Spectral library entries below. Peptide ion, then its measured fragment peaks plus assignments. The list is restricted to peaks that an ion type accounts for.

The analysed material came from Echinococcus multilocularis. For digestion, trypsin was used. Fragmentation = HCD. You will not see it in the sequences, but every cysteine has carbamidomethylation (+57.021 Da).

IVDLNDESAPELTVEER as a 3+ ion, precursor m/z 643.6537
972.501,99.4 y8
875.449,52.0 y7
868.403,9.9 b8-H2O
746.405,100.0 y6
633.321,93.4 y5
532.275,36.2 y4
486.754,36.5 y8++
477.747,21.0 y8-H2O++
458.187,13.2 internal-DLND
433.207,30.5 y3
359.120,17.6 internal-NDE
343.162,12.1 internal-DLN
340.188,25.9 internal-PEL
328.186,32.3 b3
304.162,54.3 y2
298.139,49.5 internal-APE
213.161,22.5 b2
185.165,50.6 a2
175.119,43.5 y1
Match confidence: confident, 99%

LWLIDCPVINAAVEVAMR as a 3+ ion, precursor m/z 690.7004
1269.696,12.7 y12
1073.575,43.1 y10
1056.551,8.6 y10-NH3
997.516,23.7 b8
960.492,89.5 y9
943.464,9.0 y9-NH3
846.451,47.0 y8
801.395,29.5 b6
775.412,78.6 y7
773.403,5.1 a6
704.374,80.7 y6
641.367,9.1 b5
605.307,71.9 y5
587.294,7.1 y5-H2O
528.280,8.6 internal-WLID
526.334,8.2 b4
502.234,9.3 internal-LIDC
495.292,8.0 internal-PVINA
476.264,47.8 y4
472.184,9.1 internal-DCPV
424.254,10.2 internal-PVIN
413.255,38.4 b3
389.147,14.1 internal-IDC
377.197,23.6 y3
371.192,8.8 internal-AAVE
360.169,9.3 y3-NH3
357.157,13.4 internal-CPV
342.204,7.4 internal-LID
310.212,8.3 internal-PVI
306.159,15.0 y2
300.171,100.0 b2
299.172,6.5 internal-INA
289.130,11.1 y2-NH3
276.064,11.7 internal-DC
272.175,46.4 a2
257.125,8.8 internal-NAA
229.117,15.2 internal-ID
228.134,18.8 internal-IN
227.175,8.1 internal-LI
201.123,13.6 internal-ID-CO
199.181,19.1 internal-LI-CO
197.128,19.3 internal-PV
186.087,15.0 internal-NA
175.119,47.0 y1
171.113,7.3 internal-AV
169.133,42.0 internal-PV-CO
159.091,15.1 immonium W
158.092,16.3 y1-NH3
143.118,8.7 internal-AV-CO
143.081,4.3 internal-AA
Match confidence: confident, 99%

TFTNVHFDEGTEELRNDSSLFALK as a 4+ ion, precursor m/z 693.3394
1147.017,2.3 b20++
1104.541,10.9 y19++
1081.482,2.3 b19-H2O++
1036.004,15.8 y18++
962.467,13.8 y17++
904.948,8.0 y16++
890.422,2.6 y23+++
841.413,12.9 y22+++
840.431,8.2 y15++
811.908,3.1 y14++
769.712,3.1 y20+++
761.395,2.8 y13++
736.693,12.0 y19+++
632.355,5.5 y11++
478.300,5.6 y4
452.224,7.6 internal-TNVH
447.191,2.8 b4-NH3
351.177,2.3 internal-NVH
331.233,10.1 y3
315.166,2.6 internal-TNV
260.197,15.2 y2
249.122,14.6 b2
242.186,2.8 y2-H2O
237.135,3.9 internal-VH
221.128,100.0 a2
216.098,17.1 internal-TN
201.124,4.4 internal-SL
198.089,2.7 internal-TN-H2O
Match confidence: confident, 99%